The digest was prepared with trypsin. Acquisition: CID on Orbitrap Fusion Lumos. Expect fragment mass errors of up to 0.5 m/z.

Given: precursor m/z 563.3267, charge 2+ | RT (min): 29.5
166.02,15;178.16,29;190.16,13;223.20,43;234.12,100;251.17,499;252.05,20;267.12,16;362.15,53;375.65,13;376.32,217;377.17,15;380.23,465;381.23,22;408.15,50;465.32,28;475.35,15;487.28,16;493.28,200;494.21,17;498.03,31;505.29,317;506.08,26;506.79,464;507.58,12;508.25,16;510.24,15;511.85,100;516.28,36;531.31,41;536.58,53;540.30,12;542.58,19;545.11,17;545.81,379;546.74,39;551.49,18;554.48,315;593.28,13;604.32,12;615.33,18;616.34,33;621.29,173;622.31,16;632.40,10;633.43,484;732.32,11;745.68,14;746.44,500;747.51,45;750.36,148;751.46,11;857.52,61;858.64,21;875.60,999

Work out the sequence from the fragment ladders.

From precursor m/z 563.3267 and charge 2+, the neutral mass comes to 1124.639 Da.

With water plus a proton (19.018) as the starting point, the y ladder from the C-terminus reads:
y1 376.32: +357.30 = K(+229.16)
y2 505.29: +128.97 = E
y3 633.43: +128.14 = Q
y4 746.44: +113.01 = L/I
y5 875.60: +129.16 = E
Difference between MH+ and the last y ion: 250.05 = possibly H + L/I, or S + Y (order not shown)

b series (read from the N-terminus; start 1.007, a proton):
b2 251.17: +250.16 = possibly H + L/I, or S + Y (order not shown)
b3 380.23: +129.06 = E
b4 493.28: +113.05 = L/I
b5 621.29: +128.01 = Q
b6 750.36: +129.07 = E
Gap from the last b ion to MH+ - H2O: 357.28 = K(+229.16)

So far the sequence reads <gap 250.16>ELQEK(+229.16), with masses in place of the unread parts. I and L are not distinguished.

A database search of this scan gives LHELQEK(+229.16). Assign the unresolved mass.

250.16: LH, 250.143 by calculation
Whole peptide: calculated 1124.639 Da, measured 1124.639.

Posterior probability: 99%
Peak assignments: 376.32 y1 | 505.29 y2 | 633.43 y3 | 746.44 y4 | 875.60 y5 | 506.79 y6^2 | 251.17 b2 | 380.23 b3 | 493.28 b4 | 621.29 b5 | 750.36 b6 | 616.34 y3-NH3 | 857.52 y5-H2O | 234.12 b2-NH3 | 362.15 b3-H2O | 223.20 a2 | 465.32 a4 | 554.48 parent-H2O^2 | 377.17 y1 iso1 | 381.23 b3 iso1 | 494.21 b4 iso1 | 622.31 b5 iso1 | 747.51 y4 iso1 | 751.46 b6 iso1 | 858.64 y5-H2O iso1